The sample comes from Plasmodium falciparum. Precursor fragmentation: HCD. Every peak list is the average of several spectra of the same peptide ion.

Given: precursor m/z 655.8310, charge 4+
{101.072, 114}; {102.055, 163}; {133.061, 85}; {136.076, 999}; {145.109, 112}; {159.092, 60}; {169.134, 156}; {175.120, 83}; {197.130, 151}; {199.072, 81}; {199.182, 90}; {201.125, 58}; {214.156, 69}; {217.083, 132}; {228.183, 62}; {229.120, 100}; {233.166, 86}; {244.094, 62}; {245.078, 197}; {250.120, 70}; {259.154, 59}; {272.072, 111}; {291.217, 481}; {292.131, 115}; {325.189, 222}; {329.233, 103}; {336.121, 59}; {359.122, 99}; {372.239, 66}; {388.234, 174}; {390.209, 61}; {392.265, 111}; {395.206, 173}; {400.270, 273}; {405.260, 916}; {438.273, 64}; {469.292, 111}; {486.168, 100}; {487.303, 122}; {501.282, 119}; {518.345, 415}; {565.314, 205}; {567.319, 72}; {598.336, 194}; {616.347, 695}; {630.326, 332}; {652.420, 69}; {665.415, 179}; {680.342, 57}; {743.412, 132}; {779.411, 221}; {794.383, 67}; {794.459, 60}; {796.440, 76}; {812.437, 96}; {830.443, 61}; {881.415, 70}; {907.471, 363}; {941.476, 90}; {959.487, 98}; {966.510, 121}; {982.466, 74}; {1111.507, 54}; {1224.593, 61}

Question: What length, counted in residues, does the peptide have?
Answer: 20 residues.

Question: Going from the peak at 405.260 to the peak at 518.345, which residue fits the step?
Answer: Spacing 113.085 -> leucine or isoleucine (L/I), residue mass 113.084.

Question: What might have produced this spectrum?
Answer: [+144.1021]-ALASEYQILDENYGDEFINK[+144.1021] (confidence 99%)

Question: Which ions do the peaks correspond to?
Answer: immonium Q = 101.07, immonium E = 102.06, immonium Y = 136.08, whole tag = 145.11, internal SE-H2O = 199.07, internal LD-CO = 201.13, internal SE = 217.08, internal LD = 229.12, internal EN = 244.09, internal DE = 245.08, y1 = 291.22, internal YQ = 292.13, b2 = 329.23, internal YGD = 336.12, internal DEN = 359.12, y2-NH3 = 388.23, internal EFI = 390.21, b3 = 400.27, y2 = 405.26, b4-H2O = 469.29, b4 = 487.30, y3 = 518.35, b5-H2O = 598.34, b5 = 616.35, y4 = 665.42, b6 = 779.41, y5 = 794.46, b7 = 907.47, y7 = 966.51

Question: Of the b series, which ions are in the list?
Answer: b2, b3, b4, b5, b6 and b7.

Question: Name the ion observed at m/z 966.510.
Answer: m/z 966.510 is due to y7, that is, the last 7 residues (GDEFINK), charge 1+.

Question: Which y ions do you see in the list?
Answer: y1, y2, y3, y4, y5 and y7.